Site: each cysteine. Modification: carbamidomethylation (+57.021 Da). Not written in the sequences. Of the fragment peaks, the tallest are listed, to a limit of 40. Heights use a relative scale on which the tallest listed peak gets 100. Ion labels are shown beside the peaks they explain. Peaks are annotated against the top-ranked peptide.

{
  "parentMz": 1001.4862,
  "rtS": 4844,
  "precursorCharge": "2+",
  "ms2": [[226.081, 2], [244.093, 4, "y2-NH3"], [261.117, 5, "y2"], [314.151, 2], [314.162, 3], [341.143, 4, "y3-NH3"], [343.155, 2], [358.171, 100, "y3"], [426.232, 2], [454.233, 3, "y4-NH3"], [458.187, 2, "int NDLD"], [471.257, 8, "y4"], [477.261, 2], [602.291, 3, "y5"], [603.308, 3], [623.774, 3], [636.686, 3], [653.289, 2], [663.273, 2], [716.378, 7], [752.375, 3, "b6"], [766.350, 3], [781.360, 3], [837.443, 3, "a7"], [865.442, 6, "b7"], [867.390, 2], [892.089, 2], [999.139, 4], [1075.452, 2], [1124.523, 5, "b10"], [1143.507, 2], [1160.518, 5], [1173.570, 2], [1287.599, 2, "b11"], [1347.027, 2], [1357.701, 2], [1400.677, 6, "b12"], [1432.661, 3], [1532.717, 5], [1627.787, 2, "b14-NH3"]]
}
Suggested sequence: VIYFNDLDGSYLMIPNQ
Estimated probability: 99%
Next best: none found
PTMs: none; Molecular formula: C92H136N20O28S; Bonds covered: 8 of 16; Precursor neutral mass: 2000.958 Da; Termini: one end was not made by the enzyme; Residues the ladder does not order: V1-D6, D8-S10, N16-Q17

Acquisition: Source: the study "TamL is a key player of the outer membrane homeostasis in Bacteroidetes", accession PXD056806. The sample was sourced from Flavobacterium johnsoniae. Sample details: medium: CYE medium. Digested with trypsin. The mass spectrometer was timsTOF Pro.